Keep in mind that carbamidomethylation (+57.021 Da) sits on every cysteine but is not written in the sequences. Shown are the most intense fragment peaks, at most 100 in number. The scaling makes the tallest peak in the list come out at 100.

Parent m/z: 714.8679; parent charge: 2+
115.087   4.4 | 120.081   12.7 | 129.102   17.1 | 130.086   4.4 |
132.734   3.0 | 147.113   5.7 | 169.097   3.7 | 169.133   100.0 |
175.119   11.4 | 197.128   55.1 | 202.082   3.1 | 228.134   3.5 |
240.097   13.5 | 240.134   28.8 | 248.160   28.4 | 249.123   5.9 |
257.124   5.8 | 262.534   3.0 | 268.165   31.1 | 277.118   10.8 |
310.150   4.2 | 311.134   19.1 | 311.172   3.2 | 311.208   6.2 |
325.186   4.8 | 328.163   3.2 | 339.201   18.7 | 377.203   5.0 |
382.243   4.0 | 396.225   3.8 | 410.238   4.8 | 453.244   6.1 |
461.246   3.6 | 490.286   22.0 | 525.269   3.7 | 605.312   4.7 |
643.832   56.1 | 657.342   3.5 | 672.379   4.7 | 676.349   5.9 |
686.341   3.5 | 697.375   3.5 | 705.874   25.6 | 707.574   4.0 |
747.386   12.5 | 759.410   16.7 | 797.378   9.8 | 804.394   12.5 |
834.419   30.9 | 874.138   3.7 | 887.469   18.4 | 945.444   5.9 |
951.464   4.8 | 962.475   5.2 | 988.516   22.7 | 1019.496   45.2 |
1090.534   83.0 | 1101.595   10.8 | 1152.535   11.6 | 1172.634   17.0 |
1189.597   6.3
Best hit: AAPVAGQSAADLETK (high)
PTMs: none; Chemical formula: C60H101N17O23; Calculated monoisotopic mass: 1427.7256 Da; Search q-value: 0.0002; Precursor neutral mass: 1427.721 Da
Peak identities:
115.09 a2
129.10 y1-H2O
130.09 y1-NH3
147.11 y1
169.10 internal AP
169.13 internal PV-CO
197.13 internal PV
228.13 internal VAG
240.13 b3
248.16 y2
257.12 internal AGQ
268.17 internal APV
311.21 a4
325.19 internal PVAG
339.20 b4
377.20 y3
382.24 a5
410.24 b5
453.24 internal PVAGQ
490.29 y4
605.31 y5
643.83 y13²⁺
676.35 y6
747.39 y7
834.42 y8
945.44 y9-NH3
962.48 y9
1019.50 y10
1090.53 y11
1189.60 y12
Looks chimeric with: FESNFNTQATNR, 2+, precursor 714.83. Ions: y1 175.12, b2 277.12, y4 461.25, y7 804.39, y8 951.46, y10 1152.54

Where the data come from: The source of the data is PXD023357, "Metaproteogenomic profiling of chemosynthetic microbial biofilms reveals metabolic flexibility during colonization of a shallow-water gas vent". Recorded for this sample: organism: microbial mat metagenome (Epsilon- and Gammaproteobacteria); material: filamentous microbial biofilm; setting: shallow-water marine gas vent, about 3 m depth; extract: total protein, Laemmli buffer and urea, in-gel trypsin digest; method: label-free nanoLC-MS/MS, C18, Q Exactive HF, data-dependent acquisition. The protease here was trypsin.